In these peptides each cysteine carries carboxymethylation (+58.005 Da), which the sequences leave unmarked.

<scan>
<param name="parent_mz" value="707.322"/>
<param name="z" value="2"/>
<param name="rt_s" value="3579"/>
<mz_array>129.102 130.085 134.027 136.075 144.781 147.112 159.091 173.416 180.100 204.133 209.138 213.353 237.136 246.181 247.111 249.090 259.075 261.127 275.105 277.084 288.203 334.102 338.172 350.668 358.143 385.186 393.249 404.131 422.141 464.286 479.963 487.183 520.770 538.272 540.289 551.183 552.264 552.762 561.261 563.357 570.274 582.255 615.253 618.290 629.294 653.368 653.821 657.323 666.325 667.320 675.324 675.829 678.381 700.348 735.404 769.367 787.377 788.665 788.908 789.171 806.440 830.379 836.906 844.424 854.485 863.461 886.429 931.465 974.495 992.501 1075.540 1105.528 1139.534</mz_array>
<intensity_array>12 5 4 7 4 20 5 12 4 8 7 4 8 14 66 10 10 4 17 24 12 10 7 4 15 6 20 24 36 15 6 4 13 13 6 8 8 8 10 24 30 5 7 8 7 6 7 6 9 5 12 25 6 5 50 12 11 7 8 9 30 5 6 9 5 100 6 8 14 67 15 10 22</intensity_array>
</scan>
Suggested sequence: CLM[Oxidation]EGAGDVAFVK
Probability: 99%
Not ruled out: none in contention
Formula: C60H96N14O21S2; Calculated monoisotopic mass: 1412.6316 Da; Bond coverage: 11 of 12; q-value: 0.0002; Source protein: Serotransferrin (TF, Q29443); Position in protein: 217-229; Residues the ladder does not order: C1-L2
Interpreted peaks: {"y1+": 147.11, "y2+": 246.18, "y3+": 393.25, "y4+": 464.29, "y5+": 563.36, "y6+": 678.38, "y7+": 735.40, "y8+": 806.44, "y9+": 863.46, "y10+": 992.50, "y11+": 1139.53, "y11++": 570.27, "b2+": 275.11, "b3+": 422.14, "b4+": 551.18, "y1-H2O+": 129.10, "y1-NH3+": 130.09, "y10-H2O+": 974.50, "y11-CH4SO+": 1075.54, "y11-CH4SO++": 538.27, "b3-CH4SO+": 358.14, "b3-H2O+": 404.13, "b4-CH4SO+": 487.18, "a1+": 134.03, "a2+": 247.11, "precursor-CH4SO++": 675.32, "internal M[Oxidation]E-CO": 249.09, "internal M[Oxidation]E-H2O": 259.08, "internal LM[Oxidation]": 261.13, "internal M[Oxidation]E": 277.08}

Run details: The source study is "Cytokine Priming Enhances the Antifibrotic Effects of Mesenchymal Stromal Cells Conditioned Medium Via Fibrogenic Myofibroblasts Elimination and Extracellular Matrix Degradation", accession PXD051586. Taxon: Homo sapiens. Experimental condition: strain: adipose-derived mesenchymal stromal cells; material: conditioned medium; treatment: none (resting); extract: proteins retained on 3 kDa filter. Digestion protease: trypsin. The data come from Orbitrap Fusion.